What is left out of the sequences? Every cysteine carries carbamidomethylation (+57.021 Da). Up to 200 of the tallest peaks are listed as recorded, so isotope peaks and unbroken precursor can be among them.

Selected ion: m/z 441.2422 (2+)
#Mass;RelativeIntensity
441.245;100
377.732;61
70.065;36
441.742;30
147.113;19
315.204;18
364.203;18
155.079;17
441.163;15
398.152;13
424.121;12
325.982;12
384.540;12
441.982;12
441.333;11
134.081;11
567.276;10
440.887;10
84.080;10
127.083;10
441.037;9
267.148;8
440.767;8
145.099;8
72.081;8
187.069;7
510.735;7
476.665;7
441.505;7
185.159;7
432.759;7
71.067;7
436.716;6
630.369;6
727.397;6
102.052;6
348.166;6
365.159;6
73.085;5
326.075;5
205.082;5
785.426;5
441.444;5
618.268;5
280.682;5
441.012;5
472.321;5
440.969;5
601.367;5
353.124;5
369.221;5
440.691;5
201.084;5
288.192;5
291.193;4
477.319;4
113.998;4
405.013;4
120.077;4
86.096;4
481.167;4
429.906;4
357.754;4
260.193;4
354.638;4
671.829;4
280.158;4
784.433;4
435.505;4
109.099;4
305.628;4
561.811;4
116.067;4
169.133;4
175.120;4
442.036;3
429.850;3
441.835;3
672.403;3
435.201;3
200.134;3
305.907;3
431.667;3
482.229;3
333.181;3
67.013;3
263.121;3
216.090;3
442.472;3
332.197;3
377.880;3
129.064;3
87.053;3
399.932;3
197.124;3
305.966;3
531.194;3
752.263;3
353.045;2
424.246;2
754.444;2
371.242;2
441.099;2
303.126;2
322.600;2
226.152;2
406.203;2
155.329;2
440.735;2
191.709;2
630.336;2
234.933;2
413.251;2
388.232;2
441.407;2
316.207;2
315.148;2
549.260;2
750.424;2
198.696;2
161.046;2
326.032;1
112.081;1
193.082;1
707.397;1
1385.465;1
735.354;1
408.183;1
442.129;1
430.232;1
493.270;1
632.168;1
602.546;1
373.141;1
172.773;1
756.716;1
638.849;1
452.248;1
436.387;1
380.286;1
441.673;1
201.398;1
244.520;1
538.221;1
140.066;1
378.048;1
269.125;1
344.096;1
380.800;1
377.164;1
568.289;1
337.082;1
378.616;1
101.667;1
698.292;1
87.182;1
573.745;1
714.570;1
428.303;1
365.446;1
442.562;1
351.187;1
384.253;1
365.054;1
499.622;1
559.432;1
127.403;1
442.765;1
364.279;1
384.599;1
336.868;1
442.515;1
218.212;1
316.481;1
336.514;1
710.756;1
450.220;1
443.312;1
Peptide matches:
* PGPVTDPAK, probable
Mods: none | Elemental formula: C39H64N10O13 | Calculated mass: 880.4654 Da | Explained intensity: 18% | Bonds covered: 6 of 8 | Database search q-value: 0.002 | Source protein: Glutamine synthetase (L484_001109, W9SNP7) | Termini: one end was not made by the enzyme
Labelled peaks:
  70.065 P immonium
  71.067 P immonium iso1
  72.081 V immonium
  84.080 K-NH3 immonium
  147.113 y1
  155.079 b2
  315.204 y3
  316.207 y3 iso1
  364.203 y7++
  430.232 y4
  452.248 b5
  549.260 b6-H2O
  567.276 b6
  630.336 y6
  727.397 y7
  735.354 b8
  784.433 y8

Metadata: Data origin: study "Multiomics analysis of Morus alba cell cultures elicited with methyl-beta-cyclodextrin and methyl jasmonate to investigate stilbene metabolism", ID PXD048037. Species: Morus alba. Conditions of this sample: material: suspension culture cells; extract: total protein, phenol extraction, tryptic digest. Protease used: trypsin. Note that the data were acquired on 6550 iFunnel Q-TOF LC/MS with CID fragmentation.